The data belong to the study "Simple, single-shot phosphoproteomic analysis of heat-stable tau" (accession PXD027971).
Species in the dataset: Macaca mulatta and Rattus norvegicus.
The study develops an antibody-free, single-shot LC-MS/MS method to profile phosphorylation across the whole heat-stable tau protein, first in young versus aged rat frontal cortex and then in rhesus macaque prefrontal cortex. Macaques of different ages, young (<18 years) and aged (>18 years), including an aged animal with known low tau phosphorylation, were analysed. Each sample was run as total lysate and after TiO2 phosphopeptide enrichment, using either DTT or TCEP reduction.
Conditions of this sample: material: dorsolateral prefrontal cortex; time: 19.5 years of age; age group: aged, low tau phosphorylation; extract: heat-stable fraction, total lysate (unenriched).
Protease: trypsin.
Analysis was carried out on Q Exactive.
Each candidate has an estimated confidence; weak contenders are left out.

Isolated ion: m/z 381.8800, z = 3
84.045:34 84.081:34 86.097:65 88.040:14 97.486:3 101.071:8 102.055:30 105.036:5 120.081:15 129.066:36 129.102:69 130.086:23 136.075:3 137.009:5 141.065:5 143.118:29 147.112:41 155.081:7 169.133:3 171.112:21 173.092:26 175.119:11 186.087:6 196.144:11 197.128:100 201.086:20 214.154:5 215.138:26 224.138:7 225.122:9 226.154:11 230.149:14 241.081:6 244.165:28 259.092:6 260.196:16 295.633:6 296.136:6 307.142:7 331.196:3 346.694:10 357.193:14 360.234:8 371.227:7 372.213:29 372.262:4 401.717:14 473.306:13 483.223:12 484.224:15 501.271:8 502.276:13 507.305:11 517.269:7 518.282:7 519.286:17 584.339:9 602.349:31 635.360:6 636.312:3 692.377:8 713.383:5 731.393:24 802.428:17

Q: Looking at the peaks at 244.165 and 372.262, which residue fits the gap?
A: The step is 128.097; lysine (K) has residue mass 128.095 and matches it.

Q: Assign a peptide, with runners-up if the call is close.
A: EIVAEETKPK (confident)

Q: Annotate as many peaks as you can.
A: 84.045 -> immonium E-H2O, 84.081 -> immonium K-NH3, 86.097 -> immonium L/I, 102.055 -> a1, 129.102 -> y1-H2O, 130.086 -> y1-NH3, 147.112 -> y1, 215.138 -> a2, 225.122 -> b2-H2O, 226.154 -> y2-H2O, 244.165 -> y2, 357.193 -> y6-H2O²⁺, 372.262 -> y3, 401.717 -> y7²⁺, 473.306 -> y4, 584.339 -> y5-H2O, 602.349 -> y5, 713.383 -> y6-H2O, 731.393 -> y6, 802.428 -> y7

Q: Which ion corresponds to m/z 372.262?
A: m/z: 372.262 | Ion: y3 | Description: the last 3 residues (KPK), charge 1+